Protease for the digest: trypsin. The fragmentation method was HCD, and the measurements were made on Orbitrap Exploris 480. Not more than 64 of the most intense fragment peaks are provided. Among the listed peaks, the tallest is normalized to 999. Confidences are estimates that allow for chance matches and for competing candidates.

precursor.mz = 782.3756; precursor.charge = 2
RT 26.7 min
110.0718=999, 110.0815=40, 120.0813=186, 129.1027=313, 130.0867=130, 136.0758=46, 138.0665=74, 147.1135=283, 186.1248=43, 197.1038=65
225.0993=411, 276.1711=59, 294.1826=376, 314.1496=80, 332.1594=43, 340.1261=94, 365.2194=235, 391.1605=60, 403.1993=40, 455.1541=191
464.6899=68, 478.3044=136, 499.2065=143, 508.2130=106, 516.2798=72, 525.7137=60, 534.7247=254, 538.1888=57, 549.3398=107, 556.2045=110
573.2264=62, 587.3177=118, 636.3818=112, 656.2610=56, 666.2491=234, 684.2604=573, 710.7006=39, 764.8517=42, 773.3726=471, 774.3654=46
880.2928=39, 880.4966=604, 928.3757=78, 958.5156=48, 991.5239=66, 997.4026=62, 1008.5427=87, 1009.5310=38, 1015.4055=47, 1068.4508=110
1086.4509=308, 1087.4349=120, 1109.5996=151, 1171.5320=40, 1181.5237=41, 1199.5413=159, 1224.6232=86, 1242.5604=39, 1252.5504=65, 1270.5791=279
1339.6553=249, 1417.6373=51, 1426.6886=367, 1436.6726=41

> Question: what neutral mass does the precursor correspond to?
Take the m/z, subtract 1.00728, multiply what remains by 2, and you get 1562.737 Da.

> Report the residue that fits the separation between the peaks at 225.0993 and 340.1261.
The separation is 115.0268, consistent with aspartate (D) at residue mass 115.0269.

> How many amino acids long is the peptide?
Residue count: 14.

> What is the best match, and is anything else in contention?
1. HSDDTQPFSALAFK (prob. 90%)

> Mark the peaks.
- y1, 147.1135
- y2, 294.1826
- y3, 365.2194
- y4, 478.3044
- y5, 549.3398
- y6, 636.3818
- y8, 880.4966
- y9, 1008.5427
- y10, 1109.5996
- y11, 1224.6232
- y12, 1339.6553
- y13, 1426.6886
- b2, 225.0993
- b3, 340.1261
- b4, 455.1541
- b5, 556.2045
- b6, 684.2604
- b7²⁺, 391.1605
- b8, 928.3757
- b8²⁺, 464.6899
- b9, 1015.4055
- b9²⁺, 508.2130
- b10, 1086.4509
- b11, 1199.5413
- b12, 1270.5791
- b13, 1417.6373
- y1-H2O, 129.1027
- y1-NH3, 130.0867
- y2-H2O, 276.1711
- y9-NH3, 991.5239
- b5-H2O, 538.1888
- b6-H2O, 666.2491
- b9-H2O, 997.4026
- b9-H2O²⁺, 499.2065
- b10-H2O, 1068.4508
- b10-H2O²⁺, 534.7247
- b11-H2O, 1181.5237
- b12-H2O, 1252.5504
- a2, 197.1038
- a6, 656.2610
- p-H2O²⁺, 773.3726
- internal PFS-H2O, 314.1496
- internal PFS, 332.1594
- internal PFSA, 403.1993
- internal PFSAL, 516.2798
- internal PFSALA, 587.3177
- Imm-H, 110.0718
- Imm-F, 120.0813

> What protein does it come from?
Elongation factor G (fusA, A0A8S0W1Y7), residues 301 to 314.